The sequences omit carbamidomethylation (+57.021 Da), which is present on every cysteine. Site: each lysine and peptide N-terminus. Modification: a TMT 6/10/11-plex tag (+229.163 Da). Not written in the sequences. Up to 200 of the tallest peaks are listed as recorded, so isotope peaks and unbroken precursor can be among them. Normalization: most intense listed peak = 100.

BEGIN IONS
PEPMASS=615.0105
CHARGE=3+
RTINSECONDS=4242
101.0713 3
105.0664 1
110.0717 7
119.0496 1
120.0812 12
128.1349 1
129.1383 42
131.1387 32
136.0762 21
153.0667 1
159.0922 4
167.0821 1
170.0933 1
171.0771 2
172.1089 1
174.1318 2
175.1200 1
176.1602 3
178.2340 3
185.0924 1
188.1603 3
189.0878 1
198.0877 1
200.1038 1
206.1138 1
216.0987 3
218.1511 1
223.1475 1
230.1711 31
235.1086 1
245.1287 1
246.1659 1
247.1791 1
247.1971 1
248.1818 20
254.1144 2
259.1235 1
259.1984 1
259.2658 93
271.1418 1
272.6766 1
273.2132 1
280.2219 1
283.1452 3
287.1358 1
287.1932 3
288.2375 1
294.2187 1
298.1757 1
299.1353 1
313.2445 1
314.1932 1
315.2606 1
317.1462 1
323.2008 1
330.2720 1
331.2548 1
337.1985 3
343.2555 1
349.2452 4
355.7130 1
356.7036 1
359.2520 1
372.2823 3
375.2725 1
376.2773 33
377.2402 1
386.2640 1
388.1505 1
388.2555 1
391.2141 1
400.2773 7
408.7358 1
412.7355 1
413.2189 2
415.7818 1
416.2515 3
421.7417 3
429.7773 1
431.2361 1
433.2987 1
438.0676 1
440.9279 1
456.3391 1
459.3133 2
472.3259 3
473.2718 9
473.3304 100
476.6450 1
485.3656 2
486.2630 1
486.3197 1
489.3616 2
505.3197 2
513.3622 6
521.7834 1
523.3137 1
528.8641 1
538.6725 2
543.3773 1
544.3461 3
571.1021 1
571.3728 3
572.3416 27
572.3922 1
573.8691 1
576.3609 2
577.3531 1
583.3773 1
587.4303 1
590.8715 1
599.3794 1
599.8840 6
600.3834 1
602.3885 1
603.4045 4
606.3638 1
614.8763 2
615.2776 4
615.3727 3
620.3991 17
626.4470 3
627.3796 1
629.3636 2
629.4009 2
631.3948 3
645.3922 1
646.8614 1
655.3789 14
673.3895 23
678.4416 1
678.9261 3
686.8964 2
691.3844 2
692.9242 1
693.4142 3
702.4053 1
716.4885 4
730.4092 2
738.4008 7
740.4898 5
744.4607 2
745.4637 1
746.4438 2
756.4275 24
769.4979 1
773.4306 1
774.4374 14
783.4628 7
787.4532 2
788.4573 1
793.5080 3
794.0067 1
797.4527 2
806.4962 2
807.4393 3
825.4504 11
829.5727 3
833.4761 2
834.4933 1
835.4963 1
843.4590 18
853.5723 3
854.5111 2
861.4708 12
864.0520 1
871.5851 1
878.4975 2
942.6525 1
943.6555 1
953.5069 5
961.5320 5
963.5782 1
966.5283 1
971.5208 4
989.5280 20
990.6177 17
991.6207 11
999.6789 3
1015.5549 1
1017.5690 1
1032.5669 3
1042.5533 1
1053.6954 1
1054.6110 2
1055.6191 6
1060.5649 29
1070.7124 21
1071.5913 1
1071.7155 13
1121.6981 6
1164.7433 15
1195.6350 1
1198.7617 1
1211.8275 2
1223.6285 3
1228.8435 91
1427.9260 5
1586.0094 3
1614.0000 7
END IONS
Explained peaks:
  473.3304 y(2)
  129.1383 reporter ion
  376.2773 y(1)
  131.1387 reporter ion
  230.1711 whole tag
  1060.5649 b(8)
  572.3416 b(3)
  756.4275 b(5)-18
  673.3895 b(4)
  136.0762 Imm-Y
  989.5280 b(7)
  843.4590 b(6)-18
  620.3991 y(3)
  655.3789 b(4)-18
  774.4374 b(5)
  861.4708 b(6)
  120.0812 Imm-F
  473.2718 b(2)
  783.4628 y(4)
  961.5320 a(7)
  159.0922 Imm-W
  971.5208 b(7)-18
  416.2515 b(1)
  544.3461 a(3)
  216.0987 int(SQ)
  1223.6285 b(9)
  101.0713 Imm-Q
  1032.5669 a(8)
  833.4761 a(6)
  171.0771 int(TS-18)
  746.4438 a(5)
  1195.6350 a(9)
  200.1038 int(QA)
  245.1287 int(FP)
  645.3922 a(4)
  359.2520 y(1)-17
  602.3885 y(3)-18
  1042.5533 b(8)-18
  388.2555 a(1)
  198.0877 int(SQ-18)
  287.1358 int(SQA)
  235.1086 int(AY)
  317.1462 int(TSQ)
  189.0878 int(TS)
  172.1089 int(QA-28)
  128.1349 reporter ion
  299.1353 int(TSQ-18)
Ranked matches:
#1 WGVTTSQAYFPK (99%)
Molecular formula: C82[13C]8H133N17[15N]2O22
Theoretical neutral mass: 1842.0082 Da
Precursor error: +0.8 ppm
Cleavages seen: 11 of 11
From protein: Uncharacterized ABC transporter ATP-binding protein YkpA (ykpA, O31716)
Residues: 378-389
Protein's organism: Bacillus subtilis
Order taken from the database: none
Likely co-fragmented peptide: GLILNIK (2+), giving b(2) 400.2773, y(2) 489.3616, b(3) 513.3622, y(3) 603.4045, b(4) 626.4470, y(4) 716.4885, b(5) 740.4898, y(5) 829.5727, b(6) 853.5723, y(6) 942.6525

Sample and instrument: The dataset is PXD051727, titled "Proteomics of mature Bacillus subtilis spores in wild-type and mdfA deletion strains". In terms of species, the sample is from Bacillus subtilis PY79. Conditions of this sample: strain: PY79; material: mature spores; extract: high pH reversed-phase peptide fraction; fraction: 8. Digestion enzyme: trypsin. The spectra were recorded on Orbitrap Fusion.